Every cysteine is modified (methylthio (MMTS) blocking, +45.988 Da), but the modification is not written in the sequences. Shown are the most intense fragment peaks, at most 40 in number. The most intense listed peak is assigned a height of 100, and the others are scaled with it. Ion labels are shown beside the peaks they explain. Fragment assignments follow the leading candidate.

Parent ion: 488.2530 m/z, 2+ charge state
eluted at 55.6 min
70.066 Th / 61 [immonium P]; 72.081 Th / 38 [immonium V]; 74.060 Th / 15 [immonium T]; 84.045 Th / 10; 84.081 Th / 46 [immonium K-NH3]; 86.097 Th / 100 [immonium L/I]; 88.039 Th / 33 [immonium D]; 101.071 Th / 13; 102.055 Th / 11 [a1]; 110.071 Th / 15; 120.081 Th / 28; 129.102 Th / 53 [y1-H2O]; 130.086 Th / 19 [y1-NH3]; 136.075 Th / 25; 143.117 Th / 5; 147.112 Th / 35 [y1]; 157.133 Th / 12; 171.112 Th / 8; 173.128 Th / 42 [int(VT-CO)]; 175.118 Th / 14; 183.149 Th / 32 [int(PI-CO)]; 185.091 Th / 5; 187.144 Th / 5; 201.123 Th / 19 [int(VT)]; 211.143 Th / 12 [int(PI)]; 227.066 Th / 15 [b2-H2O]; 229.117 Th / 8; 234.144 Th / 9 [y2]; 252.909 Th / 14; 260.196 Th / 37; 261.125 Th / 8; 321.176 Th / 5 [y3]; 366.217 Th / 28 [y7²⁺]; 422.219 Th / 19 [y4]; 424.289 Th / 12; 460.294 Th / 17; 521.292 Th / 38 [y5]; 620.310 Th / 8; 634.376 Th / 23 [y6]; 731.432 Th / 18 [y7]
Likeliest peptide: (+42.01)-SDPIVTSSK [99%]
Monoisotopic mass: 974.4920 Da
From protein: Valine amino-acid permease (BAP3, P41815)
Observed mass: 974.491 Da
Order taken from the database: S1-D2

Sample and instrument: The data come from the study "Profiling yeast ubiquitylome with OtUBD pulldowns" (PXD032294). Derived from Saccharomyces cerevisiae. Recorded for this sample: material: whole cell lysate, affinity pulldown eluate; medium: YPD; time: mid-exponential phase. The digestion used trypsin. Acquired on Q Exactive.